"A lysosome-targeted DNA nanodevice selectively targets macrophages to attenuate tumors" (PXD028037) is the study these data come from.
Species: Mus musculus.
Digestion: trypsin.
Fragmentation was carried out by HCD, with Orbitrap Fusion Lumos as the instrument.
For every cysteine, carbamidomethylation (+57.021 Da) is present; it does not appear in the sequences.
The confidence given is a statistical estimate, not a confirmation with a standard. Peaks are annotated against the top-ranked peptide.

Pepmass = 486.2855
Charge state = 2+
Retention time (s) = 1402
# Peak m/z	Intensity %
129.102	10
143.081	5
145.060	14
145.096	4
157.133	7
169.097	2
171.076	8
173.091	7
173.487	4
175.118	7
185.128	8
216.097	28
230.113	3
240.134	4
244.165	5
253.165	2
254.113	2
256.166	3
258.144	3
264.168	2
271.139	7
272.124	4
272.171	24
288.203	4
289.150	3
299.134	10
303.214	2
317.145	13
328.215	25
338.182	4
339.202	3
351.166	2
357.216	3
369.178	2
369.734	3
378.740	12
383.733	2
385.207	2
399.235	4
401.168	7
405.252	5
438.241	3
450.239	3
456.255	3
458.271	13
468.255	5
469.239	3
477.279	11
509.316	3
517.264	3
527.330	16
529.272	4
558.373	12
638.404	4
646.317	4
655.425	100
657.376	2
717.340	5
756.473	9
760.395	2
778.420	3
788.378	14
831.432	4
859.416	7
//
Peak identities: y2 +RK = 303.214 | y5 +AAI = 558.373 | y6 +P = 655.425 | y6(2+) = 328.215 | y7 +T = 756.473 | y7(2+) = 378.740 | b2 +SG = 145.060 | b3 +A = 216.097 | b4 +T = 317.145 | y1-18 = 129.102 | y6-17 = 638.404 | y7-18(2+) = 369.734 | y8-18(2+) = 405.252 | b4-18 = 299.134 | a4 = 289.150 | p-18(2+) = 477.279 | internal-AA = 143.081 | internal-AT-28 = 145.096 | internal-AI-28 = 157.133 | internal-PA = 169.097 | internal-AT = 173.091 | internal-AI = 185.128 | internal-GAT = 230.113 | internal-PAA = 240.134 | internal-AAI = 256.166 | internal-PAAIR = 509.316
Shortlist:
1. SGATPAAIRK [very strong]
PTMs: none; Formula: C41H74N14O13; Intensity explained: 61%; Bonds covered: 5 of 9; Cleavage: one end was not made by the enzyme; Residues the ladder does not order: S1-G2, A6-I8, R9-K10